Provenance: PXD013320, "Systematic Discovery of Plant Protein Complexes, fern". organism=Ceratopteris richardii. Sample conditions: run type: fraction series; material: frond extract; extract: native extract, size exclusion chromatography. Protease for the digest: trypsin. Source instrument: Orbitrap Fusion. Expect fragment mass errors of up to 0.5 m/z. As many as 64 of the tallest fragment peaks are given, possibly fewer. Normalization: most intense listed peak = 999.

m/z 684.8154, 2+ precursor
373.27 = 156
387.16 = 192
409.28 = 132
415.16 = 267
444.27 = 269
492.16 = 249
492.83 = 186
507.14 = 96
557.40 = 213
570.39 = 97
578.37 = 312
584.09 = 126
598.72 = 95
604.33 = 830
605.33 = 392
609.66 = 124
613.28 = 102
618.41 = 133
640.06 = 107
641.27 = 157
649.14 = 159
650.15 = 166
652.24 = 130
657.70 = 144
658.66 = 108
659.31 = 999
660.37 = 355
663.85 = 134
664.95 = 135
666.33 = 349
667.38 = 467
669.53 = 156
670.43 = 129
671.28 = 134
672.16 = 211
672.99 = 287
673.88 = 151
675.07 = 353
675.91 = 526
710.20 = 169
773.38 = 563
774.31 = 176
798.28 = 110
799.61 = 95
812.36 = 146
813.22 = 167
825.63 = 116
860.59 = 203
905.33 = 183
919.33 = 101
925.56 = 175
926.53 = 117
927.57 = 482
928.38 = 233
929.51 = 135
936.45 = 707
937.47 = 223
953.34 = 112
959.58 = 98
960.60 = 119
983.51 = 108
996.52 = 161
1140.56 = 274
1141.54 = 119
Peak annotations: y5 659.31; y6 +N 773.38; y6++ 387.16; y7 +Y 936.45; y9 +GF 1140.56; b6 710.20; b4-H2O 415.16; b5-H2O 578.37; parent-H2O++ 675.91; y5 iso1 660.37; y6 iso1 774.31; y7 iso1 937.47; y9 iso1 1141.54
Assignment: EVGFYNPWNDK 90%
Modifications: none; Chemical formula: C64H85N15O19; Theoretical neutral mass: 1367.6146 Da; Precursor error: +1.2 ppm; Matched intensity: 34%; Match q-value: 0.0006; Order not shown by the fragments: E1-V2, G3-F4, P7-K11